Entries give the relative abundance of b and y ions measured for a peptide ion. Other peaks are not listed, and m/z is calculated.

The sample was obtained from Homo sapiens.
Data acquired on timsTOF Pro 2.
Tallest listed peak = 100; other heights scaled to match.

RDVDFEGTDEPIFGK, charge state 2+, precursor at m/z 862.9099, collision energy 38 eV
Peak: 351.203 / 58 (y3)
Peak: 486.231 / 34 (b4)
Peak: 561.340 / 37 (y5)
Peak: 690.382 / 63 (y6)
Peak: 762.342 / 100 (b6)
Peak: 805.409 / 41 (y7)
Peak: 819.363 / 65 (b7)
Peak: 1035.438 / 53 (b9)
Peak: 1092.521 / 57 (y10)
Peak: 1164.480 / 33 (b10)
Peak: 1239.589 / 48 (y11)
Peak: 1374.617 / 58 (b12)
Peak: 1578.707 / 50 (b14)

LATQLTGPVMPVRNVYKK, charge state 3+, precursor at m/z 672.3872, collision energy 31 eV
Peak: 275.208 / 22 (y2)
Peak: 414.235 / 40 (b4)
Peak: 438.271 / 16 (y3)
Peak: 502.306 / 27 (y8++)
Peak: 527.319 / 31 (b5)
Peak: 567.826 / 27 (y9++)
Peak: 617.360 / 27 (y10++)
Peak: 628.366 / 3 (b6)
Peak: 651.382 / 7 (y5)
Peak: 665.887 / 29 (y11++)
Peak: 685.388 / 27 (b7)
Peak: 694.398 / 29 (y12++)
Peak: 739.911 / 3 (b14++)
Peak: 744.921 / 86 (y13++)
Peak: 789.445 / 23 (b15++)
Peak: 801.463 / 100 (y14++)
Peak: 865.493 / 84 (y15++)
Peak: 916.017 / 54 (y16++)
Peak: 951.535 / 29 (y17++)
Peak: 1003.605 / 22 (y8)
Peak: 1134.645 / 14 (y9)

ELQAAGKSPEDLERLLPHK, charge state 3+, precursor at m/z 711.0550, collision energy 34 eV
Peak: 243.134 / 36 (b2)
Peak: 284.172 / 65 (y2)
Peak: 371.193 / 55 (b3)
Peak: 381.224 / 50 (y3)
Peak: 382.250 / 71 (y6++)
Peak: 442.230 / 67 (b4)
Peak: 503.314 / 71 (y8++)
Peak: 513.267 / 56 (b5)
Peak: 560.827 / 62 (y9++)
Peak: 607.393 / 37 (y5)
Peak: 673.875 / 41 (y11++)
Peak: 698.383 / 32 (b7)
Peak: 717.391 / 63 (y12++)
Peak: 763.494 / 52 (y6)
Peak: 781.438 / 67 (y13++)
Peak: 785.415 / 13 (b8)
Peak: 809.949 / 58 (y14++)
Peak: 819.428 / 42 (b15++)
Peak: 845.468 / 41 (y15++)
Peak: 875.970 / 34 (b16++)
Peak: 880.986 / 85 (y16++)
Peak: 945.016 / 100 (y17++)
Peak: 993.026 / 62 (b18++)
Peak: 1005.620 / 38 (y8)
Peak: 1011.511 / 27 (b10)

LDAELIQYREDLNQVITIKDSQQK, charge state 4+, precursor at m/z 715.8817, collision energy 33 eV
Peak: 300.155 / 61 (b3)
Peak: 423.738 / 61 (y7++)
Peak: 429.198 / 57 (b4)
Peak: 474.261 / 83 (y8++)
Peak: 490.262 / 37 (y4)
Peak: 542.282 / 43 (b5)
Peak: 551.798 / 46 (b9++)
Peak: 580.338 / 100 (y10++)
Peak: 605.289 / 37 (y5)
Peak: 655.366 / 17 (b6)
Peak: 701.388 / 90 (y12++)
Peak: 757.930 / 56 (y13++)
Peak: 815.444 / 49 (y14++)
Peak: 846.468 / 45 (y7)
Peak: 900.960 / 72 (b15++)
Peak: 947.516 / 66 (y8)
Peak: 957.502 / 40 (b16++)
Peak: 1060.600 / 62 (y9)
Peak: 1287.727 / 38 (y11)
Peak: 1346.659 / 13 (b11)

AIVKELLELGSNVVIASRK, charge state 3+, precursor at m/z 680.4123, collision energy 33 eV
Peak: 390.246 / 41 (y3)
Peak: 461.283 / 36 (y4)
Peak: 533.829 / 47 (b10++)
Peak: 574.367 / 22 (y5)
Peak: 577.345 / 11 (b11++)
Peak: 673.436 / 100 (y6)
Peak: 683.901 / 40 (b13++)
Peak: 733.435 / 38 (b14++)
Peak: 749.951 / 37 (y14++)
Peak: 767.503 / 23 (b7)
Peak: 772.504 / 39 (y7)
Peak: 814.473 / 38 (y15++)
Peak: 878.520 / 34 (y16++)
Peak: 886.547 / 43 (y8)
Peak: 896.545 / 26 (b8)
Peak: 1009.629 / 29 (b9)
Peak: 1030.600 / 19 (y10)
Peak: 1272.727 / 28 (y12)

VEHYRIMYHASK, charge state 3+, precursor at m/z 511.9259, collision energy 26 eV
Peak: 234.145 / 44 (y2)
Peak: 303.156 / 59 (y5++)
Peak: 305.182 / 41 (y3)
Peak: 442.241 / 100 (y4)
Peak: 546.768 / 96 (b8++)
Peak: 584.800 / 56 (y9++)
Peak: 605.304 / 46 (y5)
Peak: 650.816 / 44 (b10++)
Peak: 653.330 / 72 (y10++)
Peak: 717.851 / 41 (y11++)
Peak: 798.426 / 28 (b6)
Peak: 849.429 / 27 (y7)
Peak: 929.466 / 28 (b7)
Peak: 1092.530 / 38 (b8)

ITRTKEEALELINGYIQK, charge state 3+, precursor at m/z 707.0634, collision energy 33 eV
Peak: 275.171 / 62 (y2)
Peak: 418.237 / 67 (y7++)
Peak: 521.798 / 100 (b9++)
Peak: 586.320 / 84 (b10++)
Peak: 600.383 / 55 (b5)
Peak: 608.340 / 71 (y5)
Peak: 642.862 / 72 (b11++)
Peak: 699.404 / 97 (b12++)
Peak: 722.383 / 50 (y6)
Peak: 756.425 / 87 (b13++)
Peak: 835.467 / 30 (y7)
Peak: 948.551 / 70 (y8)
Peak: 1077.594 / 39 (y9)

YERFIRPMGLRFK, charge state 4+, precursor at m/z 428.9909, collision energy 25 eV
Peak: 433.238 / 24 (b6++)
Peak: 450.282 / 99 (y3)
Peak: 502.795 / 99 (y8++)
Peak: 563.366 / 90 (y4)
Peak: 575.795 / 91 (b9++)
Peak: 596.283 / 59 (b4)
Peak: 620.388 / 50 (y5)
Peak: 632.871 / 100 (y10++)
Peak: 710.388 / 76 (b11++)
Peak: 751.428 / 58 (y6)
Peak: 848.481 / 36 (y7)

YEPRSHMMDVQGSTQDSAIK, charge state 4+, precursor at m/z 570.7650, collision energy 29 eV
Peak: 293.113 / 33 (b2)
Peak: 331.179 / 39 (y6++)
Peak: 381.703 / 41 (y7++)
Peak: 418.266 / 19 (y4)
Peak: 533.293 / 40 (y5)
Peak: 574.237 / 100 (b9++)
Peak: 623.771 / 38 (b10++)
Peak: 624.807 / 48 (y12++)
Peak: 633.299 / 43 (b5)
Peak: 661.352 / 74 (y6)
Peak: 687.800 / 27 (b11++)
Peak: 690.327 / 17 (y13++)
Peak: 716.311 / 47 (b12++)
Peak: 762.399 / 24 (y7)
Peak: 770.358 / 27 (b6)
Peak: 849.431 / 24 (y8)
Peak: 901.398 / 44 (b7)
Peak: 906.453 / 14 (y9)
Peak: 1032.439 / 8 (b8)
Peak: 1147.466 / 3 (b9)
Peak: 1246.534 / 21 (b10)

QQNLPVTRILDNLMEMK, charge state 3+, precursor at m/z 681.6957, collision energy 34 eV
Peak: 257.124 / 42 (b2)
Peak: 278.153 / 8 (y2)
Peak: 371.167 / 40 (b3)
Peak: 407.196 / 16 (y3)
Peak: 538.236 / 25 (y4)
Peak: 631.833 / 20 (y10++)
Peak: 682.357 / 34 (y11++)
Peak: 696.883 / 29 (b12++)
Peak: 731.891 / 33 (y12++)
Peak: 765.363 / 70 (y6)
Peak: 780.418 / 100 (y13++)
Peak: 781.420 / 37 (b7)
Peak: 836.960 / 30 (y14++)
Peak: 880.390 / 23 (y7)
Peak: 883.467 / 42 (b15++)
Peak: 893.981 / 27 (y15++)
Peak: 958.011 / 28 (y16++)
Peak: 993.474 / 20 (y8)
Peak: 1106.558 / 16 (y9)

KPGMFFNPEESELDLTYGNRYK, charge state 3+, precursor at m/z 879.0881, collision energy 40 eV
Peak: 226.155 / 48 (b2)
Peak: 414.217 / 47 (b4)
Peak: 507.772 / 100 (y8++)
Peak: 565.285 / 70 (y9++)
Peak: 621.828 / 83 (y10++)
Peak: 637.342 / 39 (y5)
Peak: 697.308 / 53 (b12++)
Peak: 708.354 / 59 (b6)
Peak: 729.865 / 45 (y12++)
Peak: 800.405 / 23 (y6)
Peak: 811.364 / 59 (b14++)
Peak: 822.397 / 36 (b7)
Peak: 858.907 / 38 (y14++)
Peak: 901.453 / 74 (y7)
Peak: 907.434 / 55 (y15++)
Peak: 1014.537 / 37 (y8)
Peak: 1048.492 / 45 (b9)
Peak: 1111.524 / 55 (y18++)
Peak: 1129.564 / 36 (y9)
Peak: 1163.544 / 53 (b20++)
Peak: 1177.535 / 26 (b10)
Peak: 1254.081 / 25 (y21++)
Peak: 1393.609 / 44 (b12)

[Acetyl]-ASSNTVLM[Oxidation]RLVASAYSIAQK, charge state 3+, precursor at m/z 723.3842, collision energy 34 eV
Peak: 275.171 / 51 (y2)
Peak: 288.119 / 40 (b3)
Peak: 346.208 / 58 (y3)
Peak: 402.162 / 30 (b4)
Peak: 503.210 / 65 (b5)
Peak: 509.753 / 80 (b9++)
Peak: 546.325 / 70 (y5)
Peak: 566.295 / 59 (b10++)
Peak: 602.278 / 20 (b6)
Peak: 615.829 / 90 (b11++)
Peak: 651.348 / 46 (b12++)
Peak: 653.878 / 63 (y12++)
Peak: 709.388 / 46 (y6)
Peak: 715.362 / 22 (b7)
Peak: 727.395 / 40 (y13++)
Peak: 780.425 / 73 (y7)
Peak: 783.937 / 67 (y14++)
Peak: 833.471 / 71 (y15++)
Peak: 855.430 / 26 (b16++)
Peak: 862.398 / 43 (b8)
Peak: 867.457 / 100 (y8)
Peak: 883.995 / 54 (y16++)
Peak: 938.494 / 96 (y9)
Peak: 941.017 / 31 (y17++)
Peak: 984.533 / 49 (y18++)
Peak: 1018.499 / 14 (b9)
Peak: 1028.049 / 85 (y19++)
Peak: 1037.563 / 30 (y10)
Peak: 1131.583 / 36 (b10)
Peak: 1150.647 / 32 (y11)
Peak: 1230.651 / 51 (b11)
Peak: 1566.867 / 18 (y14)

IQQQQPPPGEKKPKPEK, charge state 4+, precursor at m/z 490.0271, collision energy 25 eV
Peak: 276.155 / 50 (y2)
Peak: 370.208 / 81 (b3)
Peak: 373.208 / 65 (y3)
Peak: 498.267 / 34 (b4)
Peak: 569.335 / 68 (y10++)
Peak: 598.356 / 58 (y5)
Peak: 617.861 / 57 (y11++)
Peak: 626.326 / 100 (b5)
Peak: 666.388 / 88 (y12++)
Peak: 723.378 / 54 (b6)
Peak: 730.417 / 73 (y13++)
Peak: 1040.610 / 25 (y9)
Peak: 1137.663 / 7 (y10)

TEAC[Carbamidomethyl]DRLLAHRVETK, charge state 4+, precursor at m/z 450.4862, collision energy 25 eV
Peak: 231.098 / 58 (b2)
Peak: 248.160 / 44 (y2)
Peak: 316.690 / 58 (y5++)
Peak: 377.203 / 77 (y3)
Peak: 420.738 / 48 (y7++)
Peak: 476.271 / 24 (y4)
Peak: 533.822 / 37 (y9++)
Peak: 577.192 / 72 (b5)
Peak: 632.373 / 26 (y5)
Peak: 662.333 / 35 (b11++)
Peak: 669.386 / 55 (y11++)
Peak: 711.867 / 22 (b12++)
Peak: 749.401 / 100 (y12++)
Peak: 769.432 / 57 (y6)
Peak: 776.388 / 78 (b13++)
Peak: 840.469 / 58 (y7)